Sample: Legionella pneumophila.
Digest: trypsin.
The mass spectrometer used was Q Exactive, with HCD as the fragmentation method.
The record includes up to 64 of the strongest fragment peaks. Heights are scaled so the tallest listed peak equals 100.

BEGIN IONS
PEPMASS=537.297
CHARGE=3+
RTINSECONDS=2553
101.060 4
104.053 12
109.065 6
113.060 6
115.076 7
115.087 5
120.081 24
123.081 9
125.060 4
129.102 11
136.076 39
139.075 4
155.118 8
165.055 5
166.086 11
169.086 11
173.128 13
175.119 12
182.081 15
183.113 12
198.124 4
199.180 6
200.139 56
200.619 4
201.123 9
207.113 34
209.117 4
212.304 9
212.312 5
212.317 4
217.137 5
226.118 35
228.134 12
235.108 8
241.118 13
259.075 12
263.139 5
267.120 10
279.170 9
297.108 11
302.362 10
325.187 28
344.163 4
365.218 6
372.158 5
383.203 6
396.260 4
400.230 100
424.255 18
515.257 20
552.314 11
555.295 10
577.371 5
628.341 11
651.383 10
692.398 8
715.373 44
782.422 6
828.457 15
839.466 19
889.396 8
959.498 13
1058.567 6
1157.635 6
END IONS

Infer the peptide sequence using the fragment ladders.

The neutral mass is 1608.869 Da for the 3+ precursor at m/z 537.297.

From a start of water plus a proton (19.018), the y ions read from the C-terminal end:
y1 175.119: +156.101 = R
y3 400.230: +225.111 = tentatively P + Q, order unknown
y4 515.257: +115.027 = D
y5 628.341: +113.084 = L/I
y6 715.373: +87.032 = S
y7 828.457: +113.084 = L/I
y8 959.498: +131.041 = M
y9 1058.567: +99.069 = V
y10 1157.635: +99.068 = V
Step from the last y ion to MH+: 452.24 = an unresolved gap

b series, N-terminal residue first, counted from a proton (1.007):
b2 228.134: +227.127 = tentatively A + R, or L/I + N, or Q + V, order unknown
b3 325.187: +97.053 = P
b5 552.314: +227.127 = tentatively A + R, or L/I + N, or Q + V, order unknown
b6 651.383: +99.069 = V
b7 782.422: +131.039 = M

Between the cleavages of b 325.187 and y 1157.635, by the precursor mass: 128.06 = Q

Result: [gap 227.127]PQVVMLSLD[gap 225.111]R, incomplete where a mass is shown. L stands for leucine or isoleucine, which have the same mass.

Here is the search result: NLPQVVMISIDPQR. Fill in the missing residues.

Gap 227.127 -> NL (227.127)
Gap 225.111 -> PQ (225.111)
Peptide mass: 1608.866 Da (calculated).

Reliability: 99%
Identified fragments: 104.053 Imm-M | 173.128 internal IS-28 | 175.119 y1 | 183.113 internal IS-18 | 198.124 internal PQ-28 | 200.139 a2 | 200.619 y3^2+ | 201.123 internal IS | 226.118 internal PQ | 228.134 b2 | 325.187 b3 | 383.203 y3-17 | 400.230 y3 | 424.255 internal PQVV | 515.257 y4 | 552.314 b5 | 555.295 internal PQVVM | 628.341 y5 | 651.383 b6 | 715.373 y6 | 782.422 b7 | 828.457 y7 | 959.498 y8 | 1058.567 y9 | 1157.635 y10